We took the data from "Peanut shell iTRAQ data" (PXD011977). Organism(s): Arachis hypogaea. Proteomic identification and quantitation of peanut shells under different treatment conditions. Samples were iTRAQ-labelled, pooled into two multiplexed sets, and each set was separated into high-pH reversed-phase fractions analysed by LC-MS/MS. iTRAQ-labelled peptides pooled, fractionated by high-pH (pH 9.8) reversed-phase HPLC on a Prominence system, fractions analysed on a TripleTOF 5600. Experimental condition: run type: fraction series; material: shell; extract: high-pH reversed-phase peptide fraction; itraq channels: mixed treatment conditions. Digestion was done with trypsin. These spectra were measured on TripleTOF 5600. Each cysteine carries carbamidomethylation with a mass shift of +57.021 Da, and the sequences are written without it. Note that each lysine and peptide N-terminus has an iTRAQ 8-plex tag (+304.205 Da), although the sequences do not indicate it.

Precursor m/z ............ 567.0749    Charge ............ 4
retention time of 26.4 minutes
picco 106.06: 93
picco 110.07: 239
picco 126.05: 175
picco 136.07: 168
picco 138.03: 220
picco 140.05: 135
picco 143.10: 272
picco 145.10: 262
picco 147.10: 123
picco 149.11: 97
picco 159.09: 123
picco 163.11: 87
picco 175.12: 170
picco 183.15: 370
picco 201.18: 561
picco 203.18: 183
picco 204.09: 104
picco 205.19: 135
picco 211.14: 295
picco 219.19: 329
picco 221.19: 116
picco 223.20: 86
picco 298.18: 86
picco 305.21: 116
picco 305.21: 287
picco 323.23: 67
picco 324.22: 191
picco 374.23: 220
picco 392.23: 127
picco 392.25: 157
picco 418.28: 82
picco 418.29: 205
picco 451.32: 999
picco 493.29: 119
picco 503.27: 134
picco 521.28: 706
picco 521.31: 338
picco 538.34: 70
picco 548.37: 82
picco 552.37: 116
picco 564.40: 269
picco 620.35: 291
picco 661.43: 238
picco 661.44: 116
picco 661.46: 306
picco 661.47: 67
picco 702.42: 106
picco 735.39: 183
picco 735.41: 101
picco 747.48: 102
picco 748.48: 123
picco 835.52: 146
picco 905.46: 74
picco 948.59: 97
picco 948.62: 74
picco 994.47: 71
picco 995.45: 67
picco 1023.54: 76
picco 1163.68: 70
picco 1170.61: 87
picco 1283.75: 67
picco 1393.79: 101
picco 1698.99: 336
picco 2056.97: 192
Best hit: SEVDN[+0.9840]GSPIIISSPLK, 0.80; else SEVDNGSPIIISSPLK selected as M+1, 0.10
Either deamidation, or the instrument picked a heavier isotope.
From protein: Uncharacterized protein (Ahy_A09g045910, A0A445BNF0) | Residues: 77-92 | Species: Arachis hypogaea | Precursor neutral mass: 2264.270 Da
Interpreted peaks for the first candidate: 305.21 is intact tag, 324.22 is PII internal, 392.25 is b1, 451.32 is y1, 493.29 is a2, 503.27 is b2-18, 521.28 is b2, 564.40 is y2, 620.35 is b3, 661.46 is y3, 735.39 is b4, 748.48 is y4, 835.52 is y5, 948.59 is y6, 994.47 is b7